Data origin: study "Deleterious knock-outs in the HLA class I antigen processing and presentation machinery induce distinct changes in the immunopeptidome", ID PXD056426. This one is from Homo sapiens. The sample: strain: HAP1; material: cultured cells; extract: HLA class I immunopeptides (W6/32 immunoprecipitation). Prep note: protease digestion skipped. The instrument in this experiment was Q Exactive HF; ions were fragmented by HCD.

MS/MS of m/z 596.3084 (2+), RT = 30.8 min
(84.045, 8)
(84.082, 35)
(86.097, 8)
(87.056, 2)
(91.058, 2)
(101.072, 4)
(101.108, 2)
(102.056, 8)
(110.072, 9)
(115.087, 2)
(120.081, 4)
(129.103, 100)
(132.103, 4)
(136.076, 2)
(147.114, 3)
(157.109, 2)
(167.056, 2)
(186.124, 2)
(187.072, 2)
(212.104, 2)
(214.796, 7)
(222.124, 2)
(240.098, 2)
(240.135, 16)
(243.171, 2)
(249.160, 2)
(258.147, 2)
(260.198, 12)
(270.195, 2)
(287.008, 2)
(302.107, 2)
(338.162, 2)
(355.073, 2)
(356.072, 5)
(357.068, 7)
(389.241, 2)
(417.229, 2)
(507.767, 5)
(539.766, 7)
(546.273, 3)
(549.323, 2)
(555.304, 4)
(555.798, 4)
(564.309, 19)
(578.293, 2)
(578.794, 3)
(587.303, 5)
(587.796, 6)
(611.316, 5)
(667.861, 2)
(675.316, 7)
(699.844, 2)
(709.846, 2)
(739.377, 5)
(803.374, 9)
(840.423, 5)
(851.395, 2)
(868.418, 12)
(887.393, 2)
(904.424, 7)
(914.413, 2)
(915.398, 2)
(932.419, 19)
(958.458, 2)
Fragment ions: y1 +L (132.103), y2 +K (260.198), y3 +E (389.241), b2 +RL (270.195), b3 +M[Oxidation] (417.229), b4 +E (546.273), b5 +E (675.316), b5++ (338.162), b6 +Q (803.374), b7 +E (932.419), y2-NH3 (243.171), b5-CH4SO (611.316), b6-CH4SO (739.377), b7-CH4SO (868.418), b7-H2O (914.413), b7-NH3 (915.398), a7 (904.424), prec-CH4SO++ (564.309), prec-H2O++ (587.303), prec-NH3++ (587.796), imm(E-H2O) (84.045), imm(K-NH3) (84.082), imm(L/I) (86.097), imm(Q) (101.072), imm(K) (101.108), imm(E) (102.056)
Leading candidate: RLM[Oxidation]EEQEKL (99%)
PTMs: oxidation on M3
Error: +4.8 ppm
Intensity explained: 46%
Bonds covered: 7 of 8
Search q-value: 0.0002
Source protein: Centrosomal P4.1-associated protein (CPAP, Q9HC77)
Protein's organism: Homo sapiens
Precursor neutral mass: 1190.602 Da
Order taken from the database: R1-L2